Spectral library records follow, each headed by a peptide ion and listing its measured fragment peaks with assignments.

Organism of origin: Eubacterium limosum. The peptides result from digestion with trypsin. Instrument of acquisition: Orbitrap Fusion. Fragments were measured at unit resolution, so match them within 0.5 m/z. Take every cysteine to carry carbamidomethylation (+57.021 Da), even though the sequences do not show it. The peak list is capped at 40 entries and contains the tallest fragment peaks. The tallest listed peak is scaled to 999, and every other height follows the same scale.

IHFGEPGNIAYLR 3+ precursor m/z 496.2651
- 522.41;999 <y4>
- 483.39;857 <b9²⁺>
- 484.17;800
- 461.57;666
- 451.41;431 <y3>
- 597.36;396
- 597.99;363
- 523.38;309 <y4 13C>
- 426.90;282 <b8²⁺>
- 614.00;270
- 519.49;268
- 518.82;267 <b10²⁺>
- 452.47;265
- 671.04;229
- 510.36;212
- 469.39;200
- 852.42;195 <b8>
- 470.24;174
- 661.62;164
- 635.42;141 <y5>
- 267.26;137
- 511.11;125
- 427.63;121
- 318.51;112 <y5²⁺>
- 475.68;110
- 584.34;103 <b5>
- 853.38;95 <b8 13C>
- 487.44;89
- 633.35;84
- 474.73;82
- 687.54;74 <y12²⁺>
- 662.73;73
- 605.49;68
- 636.41;60 <y5 13C>
- 288.32;60 <y2>
- 592.06;57
- 481.60;57
- 643.45;55
- 524.38;54
- 375.47;53 <y6²⁺>
ID confidence: confident, 99%